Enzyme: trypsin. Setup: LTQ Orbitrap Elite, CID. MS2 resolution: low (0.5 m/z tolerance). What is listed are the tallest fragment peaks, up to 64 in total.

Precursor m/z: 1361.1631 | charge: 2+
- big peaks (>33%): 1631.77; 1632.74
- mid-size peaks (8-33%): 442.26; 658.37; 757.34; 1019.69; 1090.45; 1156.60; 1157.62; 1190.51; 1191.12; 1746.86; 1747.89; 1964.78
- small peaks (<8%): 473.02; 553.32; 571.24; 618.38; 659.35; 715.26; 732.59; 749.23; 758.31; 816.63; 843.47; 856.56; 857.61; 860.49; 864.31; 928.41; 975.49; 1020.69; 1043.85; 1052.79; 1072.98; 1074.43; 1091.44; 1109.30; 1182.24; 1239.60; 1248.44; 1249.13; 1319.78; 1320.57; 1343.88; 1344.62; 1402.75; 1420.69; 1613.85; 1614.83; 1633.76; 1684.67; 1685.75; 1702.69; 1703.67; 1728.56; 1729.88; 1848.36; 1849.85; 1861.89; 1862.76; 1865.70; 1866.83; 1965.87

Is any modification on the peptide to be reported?
The answer is no.

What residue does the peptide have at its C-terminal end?
Arginine (R)

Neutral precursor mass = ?
Applying (m/z − 1.00728) × 2 yields 2720.312 Da.

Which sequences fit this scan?
LLDYLNQDDPNTYHYVVSEPLGR - very strong

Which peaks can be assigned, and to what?
442.26 y4, 571.24 y5, 658.37 y6, 757.34 y7, 856.56 y8, 1019.69 y9, 1156.60 y10, 1319.78 y11, 1420.69 y12, 1631.77 y14, 816.63 y14++, 1746.86 y15, 1861.89 y16, 1109.30 y19++, 1190.51 y20++, 618.38 b5, 732.59 b6, 860.49 b7, 975.49 b8, 1090.45 b9, 1702.69 b14, 1865.70 b15, 1964.78 b16, 553.32 y5-H2O, 1613.85 y14-H2O, 1614.83 y14-NH3, 715.26 b6-NH3, 843.47 b7-NH3, 1684.67 b14-H2O, 1685.75 b14-NH3, 659.35 y6 isotope, 758.31 y7 isotope, 857.61 y8 isotope, 1020.69 y9 isotope, 1091.44 b9 isotope, 1157.62 y10 isotope, 1632.74 y14 isotope, 1703.67 b14 isotope, 1747.89 y15 isotope, 1862.76 y16 isotope, 1866.83 b15 isotope, 1965.87 b16 isotope

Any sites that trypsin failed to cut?
No missed sites.

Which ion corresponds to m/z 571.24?
mz=571.24; ion=y5; description=the last 5 residues (EPLGR), charge 1+